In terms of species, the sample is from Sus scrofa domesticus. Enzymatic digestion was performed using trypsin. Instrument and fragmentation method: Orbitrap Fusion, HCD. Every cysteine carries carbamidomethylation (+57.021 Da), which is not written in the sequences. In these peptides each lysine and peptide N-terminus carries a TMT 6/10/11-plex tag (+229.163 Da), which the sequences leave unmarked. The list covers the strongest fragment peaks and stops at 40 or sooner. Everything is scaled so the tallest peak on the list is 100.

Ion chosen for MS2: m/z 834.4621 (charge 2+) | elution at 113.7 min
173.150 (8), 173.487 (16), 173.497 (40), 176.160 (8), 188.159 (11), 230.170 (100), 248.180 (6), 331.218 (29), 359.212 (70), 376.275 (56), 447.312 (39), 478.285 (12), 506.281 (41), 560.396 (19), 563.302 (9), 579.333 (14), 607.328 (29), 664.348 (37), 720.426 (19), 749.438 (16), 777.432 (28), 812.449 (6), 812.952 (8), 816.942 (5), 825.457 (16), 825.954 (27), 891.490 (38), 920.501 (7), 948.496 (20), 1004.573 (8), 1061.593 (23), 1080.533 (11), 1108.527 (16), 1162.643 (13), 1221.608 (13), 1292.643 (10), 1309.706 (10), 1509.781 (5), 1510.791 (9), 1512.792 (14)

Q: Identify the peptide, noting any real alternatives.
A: EFTGLGNCLAK (99%)

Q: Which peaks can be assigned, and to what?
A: 230.170 is tag ion, 331.218 is a1, 359.212 is b1, 376.275 is y1, 447.312 is y2, 478.285 is a2, 506.281 is b2, 560.396 is y3, 579.333 is a3, 607.328 is b3, 664.348 is b4, 720.426 is y4, 749.438 is a5, 777.432 is b5, 825.457 is prec-H2O 2+, 825.954 is prec-NH3 2+, 891.490 is y6, 920.501 is a7, 948.496 is b7, 1004.573 is y7, 1061.593 is y8, 1080.533 is a8, 1108.527 is b8, 1162.643 is y9, 1221.608 is b9, 1292.643 is b10, 1309.706 is y10

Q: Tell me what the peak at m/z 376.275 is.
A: At m/z 376.275 the ion is y1, which denotes the last residue (K), charge 1+.

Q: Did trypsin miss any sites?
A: Count: 0.